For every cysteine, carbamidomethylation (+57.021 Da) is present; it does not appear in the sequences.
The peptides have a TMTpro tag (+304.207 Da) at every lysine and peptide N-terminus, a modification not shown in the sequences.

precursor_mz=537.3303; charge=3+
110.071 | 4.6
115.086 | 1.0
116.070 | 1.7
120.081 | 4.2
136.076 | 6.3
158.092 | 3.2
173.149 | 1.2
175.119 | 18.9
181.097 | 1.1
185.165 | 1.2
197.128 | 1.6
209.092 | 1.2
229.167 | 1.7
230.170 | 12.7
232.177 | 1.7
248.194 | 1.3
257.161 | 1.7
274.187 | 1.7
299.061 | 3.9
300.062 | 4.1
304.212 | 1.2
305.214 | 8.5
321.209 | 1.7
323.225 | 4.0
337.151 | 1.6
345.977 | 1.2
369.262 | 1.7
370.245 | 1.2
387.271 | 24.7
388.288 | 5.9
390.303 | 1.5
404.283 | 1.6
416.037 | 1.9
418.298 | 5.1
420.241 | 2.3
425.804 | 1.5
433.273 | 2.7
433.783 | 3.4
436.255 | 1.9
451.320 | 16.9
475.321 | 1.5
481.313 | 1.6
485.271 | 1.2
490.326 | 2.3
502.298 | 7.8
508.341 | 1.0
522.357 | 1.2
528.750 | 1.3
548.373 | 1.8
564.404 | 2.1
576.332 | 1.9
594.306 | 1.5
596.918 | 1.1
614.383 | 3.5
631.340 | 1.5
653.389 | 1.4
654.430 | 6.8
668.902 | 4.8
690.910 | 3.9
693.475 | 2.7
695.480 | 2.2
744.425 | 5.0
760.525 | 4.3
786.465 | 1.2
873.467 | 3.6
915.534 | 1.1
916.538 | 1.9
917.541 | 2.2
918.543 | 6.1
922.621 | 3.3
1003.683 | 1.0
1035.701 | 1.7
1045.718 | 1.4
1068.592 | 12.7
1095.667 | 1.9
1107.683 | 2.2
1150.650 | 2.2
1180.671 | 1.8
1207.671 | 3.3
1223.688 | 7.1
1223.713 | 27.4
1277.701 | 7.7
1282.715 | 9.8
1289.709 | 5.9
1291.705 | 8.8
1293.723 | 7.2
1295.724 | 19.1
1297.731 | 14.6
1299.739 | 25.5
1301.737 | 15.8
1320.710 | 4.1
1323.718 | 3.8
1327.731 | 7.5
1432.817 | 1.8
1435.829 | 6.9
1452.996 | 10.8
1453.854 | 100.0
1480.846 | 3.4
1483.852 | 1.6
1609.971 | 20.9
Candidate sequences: {"KELEDLVR": "99%"}
Modifications: only the fixed ones
Matched intensity: 24%
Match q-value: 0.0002
Fragment matches:
158.092  y1-NH3+
175.119  y1+
257.161  y2-NH3+
274.187  y2+
305.214  whole tag
369.262  b1++
370.245  y3-NH3+
387.271  y3+
433.783  b2++
485.271  y4-NH3+
490.326  b3++
502.298  y4+
631.340  y5+
668.902  b6++
744.425  y6+
873.467  y7+
1223.713  b5+
1609.971  p+

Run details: Source organism: Mus musculus. Sample conditions: material: chondrocytes; extract: total protein (unenriched); fraction: 04. The digest was prepared with trypsin. Mass spectrometer used: Orbitrap Fusion Lumos.